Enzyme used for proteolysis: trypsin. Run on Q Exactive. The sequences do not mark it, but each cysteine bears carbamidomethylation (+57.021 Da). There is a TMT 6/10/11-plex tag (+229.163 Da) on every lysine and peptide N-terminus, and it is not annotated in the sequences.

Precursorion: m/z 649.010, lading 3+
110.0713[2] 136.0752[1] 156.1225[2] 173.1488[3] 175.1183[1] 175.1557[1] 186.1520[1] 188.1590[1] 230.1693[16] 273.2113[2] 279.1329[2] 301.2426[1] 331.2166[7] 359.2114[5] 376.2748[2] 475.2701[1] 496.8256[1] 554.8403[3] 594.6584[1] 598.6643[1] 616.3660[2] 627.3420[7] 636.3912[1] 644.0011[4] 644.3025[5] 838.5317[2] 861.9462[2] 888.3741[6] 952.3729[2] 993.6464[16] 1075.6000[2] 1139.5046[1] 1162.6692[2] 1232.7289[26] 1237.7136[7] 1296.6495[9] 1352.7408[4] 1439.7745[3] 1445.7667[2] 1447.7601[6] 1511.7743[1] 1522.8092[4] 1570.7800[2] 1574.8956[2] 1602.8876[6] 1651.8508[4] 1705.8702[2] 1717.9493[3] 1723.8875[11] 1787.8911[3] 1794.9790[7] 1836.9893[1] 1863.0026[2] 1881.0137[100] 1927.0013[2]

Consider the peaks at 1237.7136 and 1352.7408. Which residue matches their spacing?
The two peaks differ by 115.0272; this matches aspartate (D), residue mass 115.0269.

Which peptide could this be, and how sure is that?
  EM(ox)SDEDKKPY	0.99

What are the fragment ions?
imm(Y) 136.0752 | tag ion 230.1693 | y2 279.1329 | a1 331.2166 | b1 359.2114 | y5^2+ 554.8403 | y3 636.3912 | b4-64 644.3025 | b6-64 888.3741 | b6 952.3729 | y4 993.6464 | y6 1237.7136 | y7 1352.7408 | y8 1439.7745 | y9-64 1522.8092 | b8-64 1602.8876

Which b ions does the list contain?
b1 and b6.